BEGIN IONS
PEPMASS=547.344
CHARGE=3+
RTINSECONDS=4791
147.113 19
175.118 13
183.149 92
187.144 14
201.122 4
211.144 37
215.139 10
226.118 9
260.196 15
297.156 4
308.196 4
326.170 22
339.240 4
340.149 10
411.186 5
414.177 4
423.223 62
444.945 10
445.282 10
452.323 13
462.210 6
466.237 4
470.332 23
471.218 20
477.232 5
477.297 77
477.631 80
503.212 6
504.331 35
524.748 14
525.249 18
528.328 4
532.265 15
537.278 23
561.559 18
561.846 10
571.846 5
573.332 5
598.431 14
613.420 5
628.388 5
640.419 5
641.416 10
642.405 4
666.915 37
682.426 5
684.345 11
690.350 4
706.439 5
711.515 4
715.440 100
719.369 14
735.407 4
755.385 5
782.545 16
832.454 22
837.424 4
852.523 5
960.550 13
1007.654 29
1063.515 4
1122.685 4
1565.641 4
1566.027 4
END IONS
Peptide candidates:
1. PLPPLDPQAIKPILK	99%
Cleavages seen: 11 of 14
Taxon: Homo sapiens
Residues whose order the peaks leave open: P1-L2, P4-L5, P7-Q8
Labelled peaks:
| m/z | ion |
|---|---|
| 147.113 | y1 |
| 183.149 | a2 |
| 187.144 | y3++ |
| 211.144 | b2 |
| 226.118 | int. PQ |
| 260.196 | y2 |
| 297.156 | int. PQA |
| 308.196 | b3 |
| 326.170 | int. PLD |
| 339.240 | int. IKP |
| 423.223 | int. PPLD |
| 444.945 | y12+++ |
| 445.282 | y12+++ isotope |
| 452.323 | y4-H2O |
| 470.332 | y4 |
| 477.297 | y13+++ |
| 477.631 | y13+++ isotope |
| 504.331 | y9++ |
| 561.846 | y10++ |
| 598.431 | y5 |
| 666.915 | y12++ |
| 706.439 | y13-H2O++ |
| 711.515 | y6 |
| 715.440 | y13++ |
| 782.545 | y7 |
| 1007.654 | y9 |
| 1122.685 | y10 |

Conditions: The sample under study is from Homo sapiens. Sample conditions: strain: NB4; material: cells; medium: RPMI-1640; method: label-free nanoLC-MS/MS, Q Exactive, Top10 HCD. The data were collected using HCD fragmentation.